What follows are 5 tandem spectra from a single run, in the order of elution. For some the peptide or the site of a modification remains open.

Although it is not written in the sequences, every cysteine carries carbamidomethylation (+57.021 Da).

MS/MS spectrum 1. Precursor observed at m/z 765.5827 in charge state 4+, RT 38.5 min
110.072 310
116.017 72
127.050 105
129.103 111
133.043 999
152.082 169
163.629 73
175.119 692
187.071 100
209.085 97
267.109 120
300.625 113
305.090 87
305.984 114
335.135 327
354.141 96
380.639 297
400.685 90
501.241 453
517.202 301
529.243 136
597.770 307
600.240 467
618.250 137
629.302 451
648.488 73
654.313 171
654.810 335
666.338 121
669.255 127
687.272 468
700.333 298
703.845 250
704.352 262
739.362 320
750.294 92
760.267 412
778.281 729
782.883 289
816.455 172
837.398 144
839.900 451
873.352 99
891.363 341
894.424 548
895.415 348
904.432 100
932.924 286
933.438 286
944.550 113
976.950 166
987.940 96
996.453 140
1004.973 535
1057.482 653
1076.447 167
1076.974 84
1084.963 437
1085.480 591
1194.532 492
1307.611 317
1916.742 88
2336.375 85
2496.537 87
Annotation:
y1	175.119
y4	501.241
y6	629.302
y7	700.333
y8	837.398
y9	894.424
y10	1057.482
y10^2+	529.243
y11	1194.532
y11^2+	597.770
y12	1307.611
y12^2+	654.313
y13^2+	703.845
y14^2+	739.362
y15^2+	782.883
y16^2+	839.900
y17^2+	904.432
y18^2+	932.924
y20^2+	1004.973
y21^2+	1084.963
b2	267.109
b3	354.141
b4	517.202
b5	618.250
b6	778.281
b7	891.363
y17-18^2+	895.415
y20-17^2+	996.453
y21-17^2+	1076.447
b5-18	600.240
b5-18^2+	300.625
b6-18	760.267
b6-18^2+	380.639
b7-18	873.352
a1	152.082
internal-GE	187.071
internal-CGS	305.090
H immonium	110.072
C(cam) immonium	133.043
y13^2+ iso1	704.352
Top candidate: [+42.0106]-HSSYTCICGSGENSAVLHYGHAGAPNDR
Certainty: 85%
Alternatives: none of these 15%
Elemental formula: C126H187N41O45S2
Mass error: -1.0 ppm
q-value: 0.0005

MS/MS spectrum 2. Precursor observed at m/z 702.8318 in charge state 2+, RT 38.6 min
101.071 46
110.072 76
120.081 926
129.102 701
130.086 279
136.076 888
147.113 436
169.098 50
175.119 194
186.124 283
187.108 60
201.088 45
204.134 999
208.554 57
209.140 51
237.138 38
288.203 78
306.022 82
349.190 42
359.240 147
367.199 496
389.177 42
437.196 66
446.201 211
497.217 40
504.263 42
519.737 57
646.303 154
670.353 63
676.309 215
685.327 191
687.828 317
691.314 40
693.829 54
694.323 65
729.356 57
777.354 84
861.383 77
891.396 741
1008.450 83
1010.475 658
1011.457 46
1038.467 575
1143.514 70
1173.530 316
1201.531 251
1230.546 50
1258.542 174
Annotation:
y1	147.113
y2	204.134
y3	367.199
y6	729.356
y11^2+	646.303
b2	201.088
b4	504.263
b6	676.309
b7	777.354
b7^2+	389.177
b8	891.396
b8^2+	446.201
b9	1038.467
b9^2+	519.737
b10	1201.531
b11	1258.542
y1-18	129.102
y1-17	130.086
y2-18	186.124
y2-17	187.108
y3-18	349.190
b8-18^2+	437.196
a9	1010.475
a10	1173.530
precursor-18^2+	693.829
precursor-17^2+	694.323
F immonium	120.081
Y immonium	136.076
Top candidate: [+26.0157]-SSFRGDTNFYGK
Certainty: 85%
Alternatives: none of these 15%
Mass error: +1.5 ppm
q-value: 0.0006

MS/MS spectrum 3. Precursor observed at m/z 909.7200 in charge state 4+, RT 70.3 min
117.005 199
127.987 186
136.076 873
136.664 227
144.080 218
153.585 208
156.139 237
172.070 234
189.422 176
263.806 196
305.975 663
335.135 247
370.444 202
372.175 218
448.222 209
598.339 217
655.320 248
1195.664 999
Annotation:
y11	1195.664
y11^2+	598.339
b2	172.070
b3	335.135
b4	448.222
Y immonium	136.076
Top candidate: GNYLVDVDGNRMLDLYSQISSVPIGYSHPALLK as its M+1 isotope
Certainty: 45%
Alternatives: GNYLVDVDGN[+0.9840]RMLDLYSQISSVPIGYSHPALLK 10%; none of these 45%
Either deamidation, or the instrument picked a heavier isotope.

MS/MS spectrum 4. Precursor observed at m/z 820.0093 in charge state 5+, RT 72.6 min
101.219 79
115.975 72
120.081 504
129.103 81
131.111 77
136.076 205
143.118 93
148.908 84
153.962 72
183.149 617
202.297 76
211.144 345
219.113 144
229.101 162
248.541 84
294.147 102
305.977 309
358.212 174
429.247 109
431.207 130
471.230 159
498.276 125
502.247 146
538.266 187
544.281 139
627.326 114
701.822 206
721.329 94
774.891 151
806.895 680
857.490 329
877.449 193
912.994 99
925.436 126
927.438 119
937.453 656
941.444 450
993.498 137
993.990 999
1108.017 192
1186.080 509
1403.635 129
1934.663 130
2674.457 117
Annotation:
y2	294.147
y3	431.207
y4	502.247
y8	941.444
y8^2+	471.230
y12^2+	701.822
y14^2+	806.895
y14^3+	538.266
b2	219.113
b6	627.326
b10	927.438
b14	1403.635
b18^2+	937.453
b19^2+	993.990
b21^2+	1108.017
b23^2+	1186.080
y1-18	129.103
y8-64	877.449
y14-64^2+	774.891
internal-IP-28	183.149
internal-IP	211.144
internal-PM	229.101
internal-PLF	358.212
internal-PLFA	429.247
internal-PMVGI	498.276
internal-PLFAD	544.281
F immonium	120.081
Y immonium	136.076
Top candidate: AFITHGGAN[+0.9840]GIYEAIYHGIPMVGIPLFADQPDNIAHM[+15.9949]K
Certainty: 80%
Alternatives: none of these 20%

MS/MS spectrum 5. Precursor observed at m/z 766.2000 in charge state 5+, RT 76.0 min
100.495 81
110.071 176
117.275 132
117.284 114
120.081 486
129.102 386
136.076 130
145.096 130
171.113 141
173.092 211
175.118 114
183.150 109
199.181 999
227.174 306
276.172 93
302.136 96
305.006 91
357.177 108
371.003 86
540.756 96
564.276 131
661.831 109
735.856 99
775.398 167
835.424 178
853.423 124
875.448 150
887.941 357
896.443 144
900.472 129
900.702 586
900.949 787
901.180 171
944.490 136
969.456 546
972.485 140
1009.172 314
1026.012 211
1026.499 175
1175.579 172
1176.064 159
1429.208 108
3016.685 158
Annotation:
y1	175.118
y8^2+	540.756
y10^2+	661.831
y14^2+	887.941
y15^2+	969.456
y16^2+	1026.012
y19^2+	1175.579
y21^3+	853.423
y22^3+	896.443
y25^3+	1009.172
b2	227.174
y13-18^2+	835.424
a2	199.181
internal-TA-28	145.096
internal-TA	173.092
internal-TAE	302.136
H immonium	110.071
F immonium	120.081
Y immonium	136.076
Top candidate: IITAESGKPLKEAHGEILYSAFFLEWFSEEARR as its M+2 isotope
Certainty: 90%
Elemental formula: C177H266N44O51
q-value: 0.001

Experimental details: The sample was sourced from Homo sapiens. Conditions of this sample: run type: fraction series; material: kidney cortex biopsy, pooled; fraction: gel slice 13. enzyme=trypsin. Mass spectrometer: Q Exactive HF.